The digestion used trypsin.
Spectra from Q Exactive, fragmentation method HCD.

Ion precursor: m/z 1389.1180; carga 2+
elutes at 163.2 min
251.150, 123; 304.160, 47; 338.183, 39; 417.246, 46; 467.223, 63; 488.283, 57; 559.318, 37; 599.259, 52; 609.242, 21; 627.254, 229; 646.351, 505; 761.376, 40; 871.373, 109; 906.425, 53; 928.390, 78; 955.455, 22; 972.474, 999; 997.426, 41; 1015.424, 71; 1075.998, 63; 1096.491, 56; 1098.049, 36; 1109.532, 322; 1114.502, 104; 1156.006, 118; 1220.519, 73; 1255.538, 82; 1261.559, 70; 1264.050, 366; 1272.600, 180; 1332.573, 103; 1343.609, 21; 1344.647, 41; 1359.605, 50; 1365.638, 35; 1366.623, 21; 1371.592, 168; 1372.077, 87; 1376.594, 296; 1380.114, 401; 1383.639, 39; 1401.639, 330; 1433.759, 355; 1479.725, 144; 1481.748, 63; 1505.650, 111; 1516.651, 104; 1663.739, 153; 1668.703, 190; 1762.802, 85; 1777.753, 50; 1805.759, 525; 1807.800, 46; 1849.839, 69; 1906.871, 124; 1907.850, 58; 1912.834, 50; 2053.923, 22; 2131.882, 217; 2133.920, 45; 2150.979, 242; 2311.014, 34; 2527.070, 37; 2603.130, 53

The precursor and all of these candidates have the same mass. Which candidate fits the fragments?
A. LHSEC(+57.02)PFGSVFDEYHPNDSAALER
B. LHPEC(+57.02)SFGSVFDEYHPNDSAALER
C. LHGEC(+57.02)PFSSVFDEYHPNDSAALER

LHSEC(+57.02)PFGSVFDEYHPNDSAALER, choice A.

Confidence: near certain
Identified fragments: 304.160 y2+ | 417.246 y3+ | 488.283 y4+ | 559.318 y5+ | 646.351 y6+ | 761.376 y7+ | 972.474 y9+ | 1109.532 y10+ | 1272.600 y11+ | 1401.639 y12+ | 1516.651 y13+ | 1663.739 y14+ | 1762.802 y15+ | 1849.839 y16+ | 1906.871 y17+ | 2053.923 y18+ | 2150.979 y19+ | 1075.998 y19++ | 2311.014 y20+ | 1156.006 y20++ | 1220.519 y21++ | 2527.070 y22+ | 1264.050 y22++ | 1332.573 y23++ | 251.150 b2+ | 338.183 b3+ | 467.223 b4+ | 627.254 b5+ | 871.373 b7+ | 928.390 b8+ | 1015.424 b9+ | 1114.502 b10+ | 1261.559 b11+ | 1376.594 b12+ | 1505.650 b13+ | 1668.703 b14+ | 1805.759 b15+ | 2131.882 b18+ | 2603.130 b23+ | 955.455 y9-NH3+ | 1383.639 y12-H2O+ | 2133.920 y19-NH3+ | 1255.538 y22-NH3++ | 609.242 b5-H2O+ | 997.426 b9-H2O+ | 1096.491 b10-H2O+ | 599.259 a5+ | 1777.753 a15+ | 1380.114 precursor-H2O++